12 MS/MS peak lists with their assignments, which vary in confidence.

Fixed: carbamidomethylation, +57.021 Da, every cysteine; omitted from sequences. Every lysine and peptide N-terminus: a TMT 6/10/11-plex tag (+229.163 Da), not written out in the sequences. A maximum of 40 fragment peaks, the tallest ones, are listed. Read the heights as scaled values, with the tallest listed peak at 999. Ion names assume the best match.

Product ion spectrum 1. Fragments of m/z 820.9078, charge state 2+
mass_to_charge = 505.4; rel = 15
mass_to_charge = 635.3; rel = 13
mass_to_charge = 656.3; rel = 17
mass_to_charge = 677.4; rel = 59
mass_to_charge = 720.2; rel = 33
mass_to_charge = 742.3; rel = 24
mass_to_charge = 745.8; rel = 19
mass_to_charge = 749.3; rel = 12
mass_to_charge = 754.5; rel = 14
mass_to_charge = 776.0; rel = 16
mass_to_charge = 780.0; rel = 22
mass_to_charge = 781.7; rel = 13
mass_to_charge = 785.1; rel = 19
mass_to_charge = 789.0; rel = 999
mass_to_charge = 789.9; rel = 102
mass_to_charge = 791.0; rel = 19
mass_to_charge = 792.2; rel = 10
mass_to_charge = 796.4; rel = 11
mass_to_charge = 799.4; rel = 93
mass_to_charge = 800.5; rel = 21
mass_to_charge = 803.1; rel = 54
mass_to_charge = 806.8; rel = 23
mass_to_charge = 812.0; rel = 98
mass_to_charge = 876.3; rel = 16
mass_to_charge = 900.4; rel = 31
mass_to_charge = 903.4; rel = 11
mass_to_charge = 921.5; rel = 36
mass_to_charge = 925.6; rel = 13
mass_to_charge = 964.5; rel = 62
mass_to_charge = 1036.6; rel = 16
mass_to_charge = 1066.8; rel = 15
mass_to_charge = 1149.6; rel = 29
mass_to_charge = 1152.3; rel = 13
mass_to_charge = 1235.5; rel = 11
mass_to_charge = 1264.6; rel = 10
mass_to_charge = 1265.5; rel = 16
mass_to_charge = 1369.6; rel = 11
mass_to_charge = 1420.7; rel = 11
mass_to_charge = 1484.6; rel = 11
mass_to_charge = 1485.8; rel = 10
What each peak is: 505.4 -> y2, 677.4 -> y4, 921.5 -> y6, 1149.6 -> y8, 964.5 -> b6, 812.0 -> parent-H2O++
Match: M(ox)DIDEDTAEK, probability 90%
Precursor error: -0.4 ppm; Bond coverage: 4 of 9

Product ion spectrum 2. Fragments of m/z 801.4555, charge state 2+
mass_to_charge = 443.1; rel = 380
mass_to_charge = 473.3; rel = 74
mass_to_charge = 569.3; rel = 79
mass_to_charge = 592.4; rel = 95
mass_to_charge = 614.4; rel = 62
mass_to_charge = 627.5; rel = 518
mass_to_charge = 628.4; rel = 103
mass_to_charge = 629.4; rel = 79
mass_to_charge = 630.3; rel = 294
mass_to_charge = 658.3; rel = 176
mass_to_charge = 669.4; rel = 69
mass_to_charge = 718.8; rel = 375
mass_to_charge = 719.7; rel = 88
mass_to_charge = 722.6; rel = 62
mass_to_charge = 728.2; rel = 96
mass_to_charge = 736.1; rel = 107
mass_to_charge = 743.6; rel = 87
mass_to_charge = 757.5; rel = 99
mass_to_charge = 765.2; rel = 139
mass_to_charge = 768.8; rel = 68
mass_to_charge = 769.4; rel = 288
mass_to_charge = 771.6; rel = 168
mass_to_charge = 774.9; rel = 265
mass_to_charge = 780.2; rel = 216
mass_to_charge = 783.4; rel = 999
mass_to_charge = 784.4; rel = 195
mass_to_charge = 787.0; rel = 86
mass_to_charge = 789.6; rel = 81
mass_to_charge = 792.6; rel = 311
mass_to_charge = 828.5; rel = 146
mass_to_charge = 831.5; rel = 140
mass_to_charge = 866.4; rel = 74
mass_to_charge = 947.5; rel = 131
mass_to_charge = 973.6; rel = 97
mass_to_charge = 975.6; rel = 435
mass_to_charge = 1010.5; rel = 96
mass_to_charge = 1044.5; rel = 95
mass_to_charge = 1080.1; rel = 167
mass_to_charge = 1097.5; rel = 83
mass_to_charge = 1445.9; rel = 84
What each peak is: 473.3 -> y2, 627.5 -> y4, 831.5 -> y6, 658.3 -> b5, 771.6 -> b6, 828.5 -> b7, 975.6 -> b8, 757.5 -> y5-NH3, 792.6 -> parent-H2O++, 628.4 -> y4 isotope
Match: GEAGNIGFPGPK, probability 90%
Precursor error: -0.9 ppm; Bond coverage: 5 of 11

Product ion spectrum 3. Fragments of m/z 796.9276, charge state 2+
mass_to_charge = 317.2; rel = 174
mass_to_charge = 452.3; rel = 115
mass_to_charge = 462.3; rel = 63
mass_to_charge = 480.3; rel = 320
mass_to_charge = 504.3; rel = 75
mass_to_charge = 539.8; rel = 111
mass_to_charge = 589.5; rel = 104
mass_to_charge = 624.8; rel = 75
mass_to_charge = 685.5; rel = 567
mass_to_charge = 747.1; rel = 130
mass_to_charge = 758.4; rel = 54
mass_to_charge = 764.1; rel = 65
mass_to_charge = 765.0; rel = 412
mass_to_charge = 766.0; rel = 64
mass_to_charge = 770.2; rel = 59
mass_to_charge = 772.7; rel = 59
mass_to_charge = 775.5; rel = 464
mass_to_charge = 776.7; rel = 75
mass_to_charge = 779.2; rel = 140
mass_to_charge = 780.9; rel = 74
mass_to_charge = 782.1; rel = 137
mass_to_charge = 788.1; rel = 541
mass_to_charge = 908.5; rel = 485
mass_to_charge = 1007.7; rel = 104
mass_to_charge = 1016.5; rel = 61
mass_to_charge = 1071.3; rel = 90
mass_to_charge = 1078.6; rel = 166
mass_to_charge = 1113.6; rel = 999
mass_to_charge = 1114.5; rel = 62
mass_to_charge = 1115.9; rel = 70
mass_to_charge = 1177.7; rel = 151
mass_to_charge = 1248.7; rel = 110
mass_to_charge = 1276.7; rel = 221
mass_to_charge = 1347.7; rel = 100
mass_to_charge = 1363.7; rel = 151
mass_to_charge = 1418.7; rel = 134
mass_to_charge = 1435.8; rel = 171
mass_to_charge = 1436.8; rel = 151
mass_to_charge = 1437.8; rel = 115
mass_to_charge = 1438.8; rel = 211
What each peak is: 685.5 -> y7, 1016.5 -> y10, 1113.6 -> y11, 1276.7 -> y12, 317.2 -> b1, 480.3 -> b2, 908.5 -> b6, 1007.7 -> b7, 1078.6 -> b8, 1177.7 -> b9, 1248.7 -> b10, 1347.7 -> b11, 1418.7 -> b12, 462.3 -> b2-H2O, 775.5 -> b5-H2O, 452.3 -> a2, 788.1 -> parent-H2O++, 776.7 -> b5-H2O isotope, 1114.5 -> y11 isotope
Match: SYPSEDVAVAVAR, probability 99%
Precursor error: -0.1 ppm; Bond coverage: 10 of 12

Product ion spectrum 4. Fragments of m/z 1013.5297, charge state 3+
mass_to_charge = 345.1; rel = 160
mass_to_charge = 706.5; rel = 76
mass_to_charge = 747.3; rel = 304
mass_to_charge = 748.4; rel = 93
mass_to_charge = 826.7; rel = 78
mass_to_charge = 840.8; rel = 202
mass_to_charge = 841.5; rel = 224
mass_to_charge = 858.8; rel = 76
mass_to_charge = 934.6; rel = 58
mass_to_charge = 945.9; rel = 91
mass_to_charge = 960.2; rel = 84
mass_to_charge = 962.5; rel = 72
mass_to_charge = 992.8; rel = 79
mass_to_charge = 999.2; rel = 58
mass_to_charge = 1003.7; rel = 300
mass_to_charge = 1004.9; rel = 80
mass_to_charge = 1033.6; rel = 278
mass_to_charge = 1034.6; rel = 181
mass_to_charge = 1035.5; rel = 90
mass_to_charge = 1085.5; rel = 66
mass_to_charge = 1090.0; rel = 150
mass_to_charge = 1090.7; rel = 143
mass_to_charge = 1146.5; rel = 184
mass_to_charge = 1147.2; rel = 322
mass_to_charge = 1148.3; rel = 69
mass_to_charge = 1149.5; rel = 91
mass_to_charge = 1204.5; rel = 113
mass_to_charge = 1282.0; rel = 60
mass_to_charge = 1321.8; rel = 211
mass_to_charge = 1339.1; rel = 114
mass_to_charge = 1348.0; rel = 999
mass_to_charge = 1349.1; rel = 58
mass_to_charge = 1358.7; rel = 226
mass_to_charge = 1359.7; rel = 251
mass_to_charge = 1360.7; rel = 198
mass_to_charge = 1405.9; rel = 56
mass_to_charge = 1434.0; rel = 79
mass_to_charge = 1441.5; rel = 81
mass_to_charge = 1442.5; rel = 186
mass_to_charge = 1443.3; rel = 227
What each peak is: none made
Match: unknown

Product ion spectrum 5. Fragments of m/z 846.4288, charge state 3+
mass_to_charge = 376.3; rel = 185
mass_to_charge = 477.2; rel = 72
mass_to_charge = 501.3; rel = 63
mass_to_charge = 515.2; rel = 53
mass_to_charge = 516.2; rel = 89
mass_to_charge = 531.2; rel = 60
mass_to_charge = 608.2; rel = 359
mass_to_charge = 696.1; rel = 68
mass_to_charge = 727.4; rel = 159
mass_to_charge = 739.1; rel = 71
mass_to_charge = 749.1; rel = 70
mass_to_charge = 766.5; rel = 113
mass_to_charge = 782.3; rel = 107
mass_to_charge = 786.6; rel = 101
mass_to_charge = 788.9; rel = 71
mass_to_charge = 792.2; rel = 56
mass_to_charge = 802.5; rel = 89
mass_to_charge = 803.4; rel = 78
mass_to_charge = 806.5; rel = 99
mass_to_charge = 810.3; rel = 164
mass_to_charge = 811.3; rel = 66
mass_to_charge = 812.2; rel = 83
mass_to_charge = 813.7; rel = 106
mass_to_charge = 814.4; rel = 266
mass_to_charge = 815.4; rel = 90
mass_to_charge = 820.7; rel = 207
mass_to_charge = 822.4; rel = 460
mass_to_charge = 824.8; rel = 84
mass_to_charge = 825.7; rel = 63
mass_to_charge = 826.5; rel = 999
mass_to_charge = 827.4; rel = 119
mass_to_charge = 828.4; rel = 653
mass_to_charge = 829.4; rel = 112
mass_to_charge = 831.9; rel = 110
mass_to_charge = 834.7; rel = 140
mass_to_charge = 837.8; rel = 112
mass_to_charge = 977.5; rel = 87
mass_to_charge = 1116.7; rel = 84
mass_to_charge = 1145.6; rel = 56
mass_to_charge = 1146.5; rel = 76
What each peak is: none made
Match: unknown

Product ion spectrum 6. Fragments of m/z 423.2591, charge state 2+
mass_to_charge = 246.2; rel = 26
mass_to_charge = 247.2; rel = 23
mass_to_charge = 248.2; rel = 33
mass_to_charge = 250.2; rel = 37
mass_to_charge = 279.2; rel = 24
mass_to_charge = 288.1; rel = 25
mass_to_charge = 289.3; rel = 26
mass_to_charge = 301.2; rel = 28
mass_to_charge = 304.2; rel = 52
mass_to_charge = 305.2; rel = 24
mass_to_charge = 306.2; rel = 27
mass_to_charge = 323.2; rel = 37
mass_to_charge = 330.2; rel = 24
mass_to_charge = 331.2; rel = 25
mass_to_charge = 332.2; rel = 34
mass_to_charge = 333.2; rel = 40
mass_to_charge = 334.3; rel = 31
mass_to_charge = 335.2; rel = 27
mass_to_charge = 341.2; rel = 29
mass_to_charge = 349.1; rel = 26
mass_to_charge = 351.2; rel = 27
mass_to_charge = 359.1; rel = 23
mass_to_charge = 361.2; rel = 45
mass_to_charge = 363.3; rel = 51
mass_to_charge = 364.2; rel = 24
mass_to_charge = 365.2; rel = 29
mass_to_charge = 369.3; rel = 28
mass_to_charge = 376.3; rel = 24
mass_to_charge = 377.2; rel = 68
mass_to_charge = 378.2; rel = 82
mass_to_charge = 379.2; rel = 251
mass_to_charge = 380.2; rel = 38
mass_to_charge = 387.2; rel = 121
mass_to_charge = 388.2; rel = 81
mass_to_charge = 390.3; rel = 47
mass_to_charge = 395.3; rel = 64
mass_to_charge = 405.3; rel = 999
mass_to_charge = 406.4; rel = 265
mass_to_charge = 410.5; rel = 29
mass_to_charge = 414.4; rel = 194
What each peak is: none made
Match: unidentified

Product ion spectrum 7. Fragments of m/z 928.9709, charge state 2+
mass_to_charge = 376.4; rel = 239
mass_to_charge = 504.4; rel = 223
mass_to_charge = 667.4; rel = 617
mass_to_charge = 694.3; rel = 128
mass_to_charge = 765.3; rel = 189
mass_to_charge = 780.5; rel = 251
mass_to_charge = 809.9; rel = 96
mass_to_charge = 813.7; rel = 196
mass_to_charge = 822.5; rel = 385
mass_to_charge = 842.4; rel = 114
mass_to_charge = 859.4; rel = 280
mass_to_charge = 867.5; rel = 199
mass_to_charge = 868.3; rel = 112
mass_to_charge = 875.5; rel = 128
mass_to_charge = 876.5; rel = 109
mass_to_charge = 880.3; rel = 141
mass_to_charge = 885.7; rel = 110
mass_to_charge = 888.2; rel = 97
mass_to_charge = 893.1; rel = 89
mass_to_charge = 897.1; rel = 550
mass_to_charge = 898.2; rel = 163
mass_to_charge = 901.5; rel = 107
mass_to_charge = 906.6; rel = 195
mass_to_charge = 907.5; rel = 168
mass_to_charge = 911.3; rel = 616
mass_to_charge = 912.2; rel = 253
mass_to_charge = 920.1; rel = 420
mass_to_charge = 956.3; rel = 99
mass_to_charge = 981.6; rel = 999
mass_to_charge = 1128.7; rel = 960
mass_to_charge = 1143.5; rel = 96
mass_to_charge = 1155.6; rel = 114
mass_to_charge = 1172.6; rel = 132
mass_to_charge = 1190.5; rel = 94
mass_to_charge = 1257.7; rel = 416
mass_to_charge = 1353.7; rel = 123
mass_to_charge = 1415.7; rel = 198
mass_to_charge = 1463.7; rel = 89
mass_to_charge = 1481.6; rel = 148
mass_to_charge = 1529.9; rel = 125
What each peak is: none made
Match: unidentified

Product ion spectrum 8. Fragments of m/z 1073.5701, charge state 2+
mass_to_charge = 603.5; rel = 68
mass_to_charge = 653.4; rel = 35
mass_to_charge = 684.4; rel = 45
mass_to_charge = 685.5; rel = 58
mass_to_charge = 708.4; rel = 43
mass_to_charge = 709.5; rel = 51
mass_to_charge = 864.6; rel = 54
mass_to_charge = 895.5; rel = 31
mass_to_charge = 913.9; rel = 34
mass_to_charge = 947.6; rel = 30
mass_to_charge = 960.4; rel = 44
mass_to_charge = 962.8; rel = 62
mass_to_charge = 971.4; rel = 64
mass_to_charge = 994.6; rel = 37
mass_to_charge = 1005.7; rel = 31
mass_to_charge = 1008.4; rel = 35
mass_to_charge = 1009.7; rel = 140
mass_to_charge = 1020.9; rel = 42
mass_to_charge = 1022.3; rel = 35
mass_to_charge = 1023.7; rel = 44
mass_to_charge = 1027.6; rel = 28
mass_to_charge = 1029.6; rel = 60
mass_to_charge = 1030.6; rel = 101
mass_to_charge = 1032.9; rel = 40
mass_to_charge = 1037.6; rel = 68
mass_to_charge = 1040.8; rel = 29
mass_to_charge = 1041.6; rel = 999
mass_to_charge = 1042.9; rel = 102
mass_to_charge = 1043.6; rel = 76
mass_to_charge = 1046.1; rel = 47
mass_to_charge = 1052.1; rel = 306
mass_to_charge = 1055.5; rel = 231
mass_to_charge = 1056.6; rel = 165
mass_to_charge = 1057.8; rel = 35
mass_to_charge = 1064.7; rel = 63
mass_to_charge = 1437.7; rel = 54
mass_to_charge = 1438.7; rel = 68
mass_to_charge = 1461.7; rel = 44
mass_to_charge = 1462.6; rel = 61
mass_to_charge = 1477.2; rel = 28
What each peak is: 603.5 -> y4, 895.5 -> y6, 994.6 -> y7, 1005.7 -> b8, 1064.7 -> parent-H2O++
Match: ELGQGSFGM(ox)VYEGVAK, probability 60%

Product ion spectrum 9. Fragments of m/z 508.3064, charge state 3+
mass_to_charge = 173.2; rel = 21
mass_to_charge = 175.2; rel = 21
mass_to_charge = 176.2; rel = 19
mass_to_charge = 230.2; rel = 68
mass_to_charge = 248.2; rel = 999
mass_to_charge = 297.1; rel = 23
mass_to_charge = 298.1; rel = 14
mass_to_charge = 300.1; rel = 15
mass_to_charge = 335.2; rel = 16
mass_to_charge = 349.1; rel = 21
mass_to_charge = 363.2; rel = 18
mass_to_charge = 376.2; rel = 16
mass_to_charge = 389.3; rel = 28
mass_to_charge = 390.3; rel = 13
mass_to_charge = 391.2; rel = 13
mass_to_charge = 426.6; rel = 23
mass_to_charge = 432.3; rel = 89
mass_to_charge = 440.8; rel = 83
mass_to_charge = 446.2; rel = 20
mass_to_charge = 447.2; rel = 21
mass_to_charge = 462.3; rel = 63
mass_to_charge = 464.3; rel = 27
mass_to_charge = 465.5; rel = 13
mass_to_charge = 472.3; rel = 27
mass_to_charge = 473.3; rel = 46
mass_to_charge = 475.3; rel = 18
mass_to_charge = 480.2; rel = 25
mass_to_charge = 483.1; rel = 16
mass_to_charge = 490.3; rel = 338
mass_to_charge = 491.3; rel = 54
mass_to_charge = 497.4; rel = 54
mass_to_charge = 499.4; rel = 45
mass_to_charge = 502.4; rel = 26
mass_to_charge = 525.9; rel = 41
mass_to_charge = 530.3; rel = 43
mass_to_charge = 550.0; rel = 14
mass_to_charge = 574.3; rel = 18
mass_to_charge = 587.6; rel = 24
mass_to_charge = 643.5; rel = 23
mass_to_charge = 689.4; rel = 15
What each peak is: 175.2 -> y1, 349.1 -> y3, 440.8 -> y6++, 490.3 -> y7++, 525.9 -> y8++, 473.3 -> b2, 643.5 -> b4
Match: SRAVSKSSSR, probability 50%

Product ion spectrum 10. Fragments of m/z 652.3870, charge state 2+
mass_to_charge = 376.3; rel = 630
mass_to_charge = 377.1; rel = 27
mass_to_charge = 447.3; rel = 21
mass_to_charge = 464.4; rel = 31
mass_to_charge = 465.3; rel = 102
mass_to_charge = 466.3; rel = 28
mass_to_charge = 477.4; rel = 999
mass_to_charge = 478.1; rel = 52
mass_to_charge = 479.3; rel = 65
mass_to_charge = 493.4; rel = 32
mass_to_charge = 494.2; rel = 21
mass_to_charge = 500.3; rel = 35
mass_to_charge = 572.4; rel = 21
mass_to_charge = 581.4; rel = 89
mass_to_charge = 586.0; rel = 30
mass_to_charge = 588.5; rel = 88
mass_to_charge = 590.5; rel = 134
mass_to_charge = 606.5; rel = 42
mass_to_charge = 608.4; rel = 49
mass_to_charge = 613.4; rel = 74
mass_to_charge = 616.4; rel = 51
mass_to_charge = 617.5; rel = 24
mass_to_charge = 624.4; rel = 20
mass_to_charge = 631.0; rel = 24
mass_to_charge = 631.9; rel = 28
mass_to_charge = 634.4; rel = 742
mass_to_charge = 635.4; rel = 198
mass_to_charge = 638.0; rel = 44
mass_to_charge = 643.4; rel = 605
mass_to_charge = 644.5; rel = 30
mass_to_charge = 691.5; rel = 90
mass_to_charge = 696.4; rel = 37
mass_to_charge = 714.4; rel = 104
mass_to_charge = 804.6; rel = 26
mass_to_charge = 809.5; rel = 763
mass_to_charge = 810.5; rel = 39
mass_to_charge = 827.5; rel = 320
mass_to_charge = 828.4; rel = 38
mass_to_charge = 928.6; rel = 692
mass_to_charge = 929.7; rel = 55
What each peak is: 376.3 -> y1, 477.4 -> y2, 590.5 -> y3, 464.4 -> b2, 714.4 -> b4, 827.5 -> b5, 928.6 -> b6, 572.4 -> y3-H2O, 696.4 -> b4-H2O, 809.5 -> b5-H2O, 643.4 -> parent-H2O++, 810.5 -> b5-H2O isotope, 828.4 -> b5 isotope, 929.7 -> b6 isotope
Match: AYSYITK, probability 60%

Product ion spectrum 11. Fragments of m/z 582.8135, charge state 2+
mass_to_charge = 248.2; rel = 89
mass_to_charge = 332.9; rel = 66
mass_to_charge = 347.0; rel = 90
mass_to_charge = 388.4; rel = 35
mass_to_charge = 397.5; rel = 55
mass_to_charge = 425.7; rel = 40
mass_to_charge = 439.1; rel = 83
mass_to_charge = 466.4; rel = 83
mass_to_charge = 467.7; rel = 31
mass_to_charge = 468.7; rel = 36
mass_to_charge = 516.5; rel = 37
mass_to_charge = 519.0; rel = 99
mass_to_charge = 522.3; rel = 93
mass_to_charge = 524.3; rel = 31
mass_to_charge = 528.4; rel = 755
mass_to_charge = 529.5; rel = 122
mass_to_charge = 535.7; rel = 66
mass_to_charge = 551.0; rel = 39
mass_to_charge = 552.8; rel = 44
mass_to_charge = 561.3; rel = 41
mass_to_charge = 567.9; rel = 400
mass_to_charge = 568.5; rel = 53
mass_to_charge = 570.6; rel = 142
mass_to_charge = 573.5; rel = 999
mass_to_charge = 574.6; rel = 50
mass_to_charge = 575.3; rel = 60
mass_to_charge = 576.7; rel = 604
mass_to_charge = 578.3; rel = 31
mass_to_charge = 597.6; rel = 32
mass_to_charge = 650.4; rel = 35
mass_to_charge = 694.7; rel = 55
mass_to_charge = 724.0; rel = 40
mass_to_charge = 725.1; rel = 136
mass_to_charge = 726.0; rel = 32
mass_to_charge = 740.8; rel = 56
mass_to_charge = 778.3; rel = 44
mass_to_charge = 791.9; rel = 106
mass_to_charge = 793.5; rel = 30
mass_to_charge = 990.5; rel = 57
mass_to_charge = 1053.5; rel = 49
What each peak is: none made
Match: unidentified

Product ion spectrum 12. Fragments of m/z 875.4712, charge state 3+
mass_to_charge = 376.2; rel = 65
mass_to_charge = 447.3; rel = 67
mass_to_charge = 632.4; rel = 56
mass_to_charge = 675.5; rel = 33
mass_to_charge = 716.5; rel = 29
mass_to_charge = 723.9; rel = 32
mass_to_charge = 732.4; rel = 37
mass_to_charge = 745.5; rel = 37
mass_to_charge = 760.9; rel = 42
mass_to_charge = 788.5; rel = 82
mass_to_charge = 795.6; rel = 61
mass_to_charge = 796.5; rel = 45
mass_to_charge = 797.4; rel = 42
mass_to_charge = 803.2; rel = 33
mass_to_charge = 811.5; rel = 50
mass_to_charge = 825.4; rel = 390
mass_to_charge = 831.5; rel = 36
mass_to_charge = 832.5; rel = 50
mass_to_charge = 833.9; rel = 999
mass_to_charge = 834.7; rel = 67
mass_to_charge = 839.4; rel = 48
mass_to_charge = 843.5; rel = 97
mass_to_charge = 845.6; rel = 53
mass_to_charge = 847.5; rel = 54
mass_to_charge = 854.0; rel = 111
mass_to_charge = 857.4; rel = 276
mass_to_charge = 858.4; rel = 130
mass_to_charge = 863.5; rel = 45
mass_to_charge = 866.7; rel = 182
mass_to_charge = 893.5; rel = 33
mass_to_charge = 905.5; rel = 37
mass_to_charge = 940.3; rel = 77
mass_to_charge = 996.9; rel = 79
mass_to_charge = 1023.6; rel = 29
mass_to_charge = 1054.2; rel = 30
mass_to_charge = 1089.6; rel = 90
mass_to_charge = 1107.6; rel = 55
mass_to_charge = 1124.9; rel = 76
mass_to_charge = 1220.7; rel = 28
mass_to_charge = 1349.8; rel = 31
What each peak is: none made
Match: no confident match

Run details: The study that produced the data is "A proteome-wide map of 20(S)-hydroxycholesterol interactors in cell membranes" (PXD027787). Taxon: Mus musculus. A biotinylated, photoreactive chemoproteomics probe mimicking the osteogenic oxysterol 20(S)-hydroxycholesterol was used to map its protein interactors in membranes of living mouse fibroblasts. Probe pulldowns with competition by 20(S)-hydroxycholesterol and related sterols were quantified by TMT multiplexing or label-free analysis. Cleavage enzyme: trypsin. Fragmentation by CID. Fragment m/z values are accurate only to about 0.5.